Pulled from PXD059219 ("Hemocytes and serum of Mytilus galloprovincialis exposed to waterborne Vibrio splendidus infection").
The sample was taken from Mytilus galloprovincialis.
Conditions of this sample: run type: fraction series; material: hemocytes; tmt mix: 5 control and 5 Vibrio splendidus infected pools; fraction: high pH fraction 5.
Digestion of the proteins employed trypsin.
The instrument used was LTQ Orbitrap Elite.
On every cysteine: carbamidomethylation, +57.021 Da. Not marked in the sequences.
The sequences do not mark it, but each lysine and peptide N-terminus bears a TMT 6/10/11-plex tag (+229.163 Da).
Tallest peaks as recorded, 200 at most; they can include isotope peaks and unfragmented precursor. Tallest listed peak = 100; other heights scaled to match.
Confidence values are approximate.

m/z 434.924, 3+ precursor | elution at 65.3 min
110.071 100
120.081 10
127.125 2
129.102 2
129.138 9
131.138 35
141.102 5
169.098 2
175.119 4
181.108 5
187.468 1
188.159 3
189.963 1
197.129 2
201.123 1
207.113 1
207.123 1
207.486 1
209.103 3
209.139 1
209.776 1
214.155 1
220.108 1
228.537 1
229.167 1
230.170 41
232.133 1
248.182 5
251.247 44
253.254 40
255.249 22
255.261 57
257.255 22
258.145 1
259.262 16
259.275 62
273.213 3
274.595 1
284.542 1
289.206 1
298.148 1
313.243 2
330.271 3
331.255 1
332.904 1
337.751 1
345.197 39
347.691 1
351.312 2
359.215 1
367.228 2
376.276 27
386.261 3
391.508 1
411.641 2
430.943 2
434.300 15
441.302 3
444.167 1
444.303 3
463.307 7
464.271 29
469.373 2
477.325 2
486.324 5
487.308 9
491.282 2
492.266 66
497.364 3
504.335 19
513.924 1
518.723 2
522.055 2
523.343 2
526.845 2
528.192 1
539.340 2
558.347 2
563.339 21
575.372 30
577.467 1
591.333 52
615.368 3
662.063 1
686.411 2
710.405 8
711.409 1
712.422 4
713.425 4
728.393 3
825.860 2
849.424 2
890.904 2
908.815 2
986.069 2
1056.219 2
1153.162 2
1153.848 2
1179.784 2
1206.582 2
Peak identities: 376.276 = y1; 504.335 = y2; 575.372 = y3; 345.197 = b1; 492.266 = b2; 591.333 = b3; 728.393 = b4; 486.324 = y2-H2O; 487.308 = y2-NH3; 558.347 = y3-NH3; 464.271 = a2; 563.339 = a3; 181.108 = internal-HA-CO; 209.103 = internal-HA; 110.071 = H immonium; 120.081 = F immonium; 230.170 = tag ion; 127.125 = reporter ion; 129.138 = reporter ion; 131.138 = reporter ion
Matches:
#1 DFVHAQK, confident, 99%
Molecular formula: C54[13C]8H97N13[15N]2O15
Monoisotopic mass: 1301.7498 Da
Cleavages seen: 6 of 6
Neutral mass: 1301.750 Da